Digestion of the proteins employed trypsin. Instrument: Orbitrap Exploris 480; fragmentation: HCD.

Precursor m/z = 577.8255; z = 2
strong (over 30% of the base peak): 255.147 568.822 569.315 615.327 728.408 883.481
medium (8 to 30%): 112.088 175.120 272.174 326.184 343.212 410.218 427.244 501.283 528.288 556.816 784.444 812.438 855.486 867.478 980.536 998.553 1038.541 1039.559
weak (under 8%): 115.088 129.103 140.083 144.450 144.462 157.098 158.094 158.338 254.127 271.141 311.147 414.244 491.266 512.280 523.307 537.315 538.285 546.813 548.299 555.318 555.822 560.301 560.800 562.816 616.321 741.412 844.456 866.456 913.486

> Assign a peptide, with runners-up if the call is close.
VGNRINSAAPR - almost certain, 99%

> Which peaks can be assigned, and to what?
{"112.088": "imm R-NH3", "129.103": "a2", "157.098": "b2", "158.094": "y1-NH3", "175.120": "y1", "255.147": "y2-NH3", "271.141": "b3", "272.174": "y2", "326.184": "y3-NH3", "343.212": "y3", "410.218": "b4-NH3", "414.244": "y4", "427.244": "b4", "491.266": "y9-NH3++", "501.283": "y5", "523.307": "b5-NH3", "528.288": "y10++", "568.822": "parent-H2O++", "569.315": "parent-NH3++", "615.327": "y6", "728.408": "y7", "741.412": "b7", "784.444": "a8", "812.438": "b8", "855.486": "a9", "866.456": "b9-NH3", "867.478": "y8-NH3", "883.481": "b9", "980.536": "b10", "998.553": "y9", "1038.541": "y10-NH3"}

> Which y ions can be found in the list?
y1, y2, y3, y4, y5, y6, y7, y9 and y10.